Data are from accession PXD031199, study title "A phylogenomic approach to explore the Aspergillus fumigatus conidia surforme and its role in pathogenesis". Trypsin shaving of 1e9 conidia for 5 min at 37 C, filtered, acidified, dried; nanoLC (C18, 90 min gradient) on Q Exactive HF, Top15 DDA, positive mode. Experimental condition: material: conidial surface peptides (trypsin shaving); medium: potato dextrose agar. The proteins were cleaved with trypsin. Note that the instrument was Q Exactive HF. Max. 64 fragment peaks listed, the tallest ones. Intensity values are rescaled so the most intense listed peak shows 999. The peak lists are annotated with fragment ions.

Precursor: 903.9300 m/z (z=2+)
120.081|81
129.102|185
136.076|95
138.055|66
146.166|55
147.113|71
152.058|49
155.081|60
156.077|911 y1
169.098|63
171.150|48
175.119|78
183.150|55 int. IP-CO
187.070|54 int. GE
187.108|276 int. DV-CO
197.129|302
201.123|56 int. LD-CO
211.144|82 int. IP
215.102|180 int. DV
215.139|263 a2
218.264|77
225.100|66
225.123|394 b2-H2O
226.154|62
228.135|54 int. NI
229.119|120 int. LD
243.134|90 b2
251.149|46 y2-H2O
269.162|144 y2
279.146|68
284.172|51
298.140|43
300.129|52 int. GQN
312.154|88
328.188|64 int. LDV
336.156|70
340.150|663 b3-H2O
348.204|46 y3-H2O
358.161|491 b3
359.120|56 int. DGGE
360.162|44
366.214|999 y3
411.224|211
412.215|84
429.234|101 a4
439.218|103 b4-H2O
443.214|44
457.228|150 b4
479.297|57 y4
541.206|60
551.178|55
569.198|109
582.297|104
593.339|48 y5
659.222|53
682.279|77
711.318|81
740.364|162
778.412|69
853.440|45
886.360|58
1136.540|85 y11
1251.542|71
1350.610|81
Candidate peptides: {"ELDVVDGGEDGQNIPLH": "99%"}
Mods: none | Formula: C76H119N21O30 | Calculated monoisotopic mass: 1805.8432 Da | Error: +1.3 ppm | Share of listed intensity explained: 65% | Neutral mass: 1805.845 Da | Termini: one end was not made by the enzyme